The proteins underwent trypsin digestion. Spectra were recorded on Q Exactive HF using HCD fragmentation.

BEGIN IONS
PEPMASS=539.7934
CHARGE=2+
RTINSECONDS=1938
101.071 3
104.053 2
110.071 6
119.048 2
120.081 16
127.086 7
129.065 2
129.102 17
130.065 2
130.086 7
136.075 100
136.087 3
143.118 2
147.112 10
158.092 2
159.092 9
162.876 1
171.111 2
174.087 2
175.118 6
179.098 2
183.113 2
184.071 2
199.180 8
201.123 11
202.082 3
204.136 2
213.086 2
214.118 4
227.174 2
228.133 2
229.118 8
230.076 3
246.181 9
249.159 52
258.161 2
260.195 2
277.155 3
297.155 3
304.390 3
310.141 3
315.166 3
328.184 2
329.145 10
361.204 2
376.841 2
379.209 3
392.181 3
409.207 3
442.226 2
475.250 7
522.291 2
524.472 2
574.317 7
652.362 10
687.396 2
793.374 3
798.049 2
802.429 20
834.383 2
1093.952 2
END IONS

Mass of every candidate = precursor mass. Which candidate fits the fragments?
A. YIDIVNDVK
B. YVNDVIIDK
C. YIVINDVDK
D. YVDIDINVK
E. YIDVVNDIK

A = YIDIVNDVK. Per candidate, the matched b and y ions number 9 for A, 1 for B, 4 for C, 2 for D and 6 for E.

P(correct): 99%
Fragment matches: 136.075 Imm-Y; 249.159 a2; 802.429 y7; 129.102 y1-H2O; 201.123 ID-CO internal; 329.145 VND internal; 147.112 y1; 246.181 y2; 229.118 ID internal; 475.250 y4; 130.086 y1-NH3; 574.317 y5; 214.118 VN internal; 392.181 b3; 230.076 ND internal; 277.155 b2; 202.082 ND-CO internal; 442.226 DIVN internal; 687.396 y6; 361.204 y3; 328.184 DIV internal